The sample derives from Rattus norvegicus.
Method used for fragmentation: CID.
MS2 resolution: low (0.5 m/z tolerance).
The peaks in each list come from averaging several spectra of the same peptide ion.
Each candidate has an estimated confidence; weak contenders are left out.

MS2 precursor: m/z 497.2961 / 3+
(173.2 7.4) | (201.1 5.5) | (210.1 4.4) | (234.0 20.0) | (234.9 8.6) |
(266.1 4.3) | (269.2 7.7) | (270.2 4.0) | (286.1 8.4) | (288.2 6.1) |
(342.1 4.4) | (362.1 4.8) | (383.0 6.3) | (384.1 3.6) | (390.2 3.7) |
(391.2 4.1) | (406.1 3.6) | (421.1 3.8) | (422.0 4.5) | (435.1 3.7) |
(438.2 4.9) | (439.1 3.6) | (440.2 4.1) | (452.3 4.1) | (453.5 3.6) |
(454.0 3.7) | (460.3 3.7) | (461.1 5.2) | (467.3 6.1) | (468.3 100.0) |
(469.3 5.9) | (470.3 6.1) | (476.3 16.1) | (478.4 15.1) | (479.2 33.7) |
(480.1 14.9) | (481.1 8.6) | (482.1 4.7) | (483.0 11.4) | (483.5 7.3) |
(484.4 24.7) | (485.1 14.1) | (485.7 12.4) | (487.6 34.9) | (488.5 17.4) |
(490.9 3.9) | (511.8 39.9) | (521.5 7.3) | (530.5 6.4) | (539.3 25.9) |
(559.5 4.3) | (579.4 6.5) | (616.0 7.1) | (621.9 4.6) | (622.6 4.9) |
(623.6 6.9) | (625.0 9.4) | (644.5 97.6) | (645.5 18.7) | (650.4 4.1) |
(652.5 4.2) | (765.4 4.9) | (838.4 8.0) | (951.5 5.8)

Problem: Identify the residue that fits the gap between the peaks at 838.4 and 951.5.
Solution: The spacing comes out at 113.1. That corresponds to leucine or isoleucine (L/I), residue mass 113.1.

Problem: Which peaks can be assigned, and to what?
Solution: y4 = 468.3, y5 +A = 539.3, y6 +L = 652.5, y7 +L = 765.4, y9^2 +PG = 460.3, y12^2 +ELS = 625.0, b4 = 484.4, b5^2 +S = 286.1, b8 +PGL = 838.4, b9 +L = 951.5, b9^2 = 476.3, b10^2 +A = 511.8, y4 isotope = 469.3

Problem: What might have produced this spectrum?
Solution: LQELSPGLLAPVPR - almost certain, 99%

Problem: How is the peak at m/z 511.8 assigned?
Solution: The signal at m/z 511.8 corresponds to b10^2, namely the first 10 residues (LQELSPGLLA), charge 2+.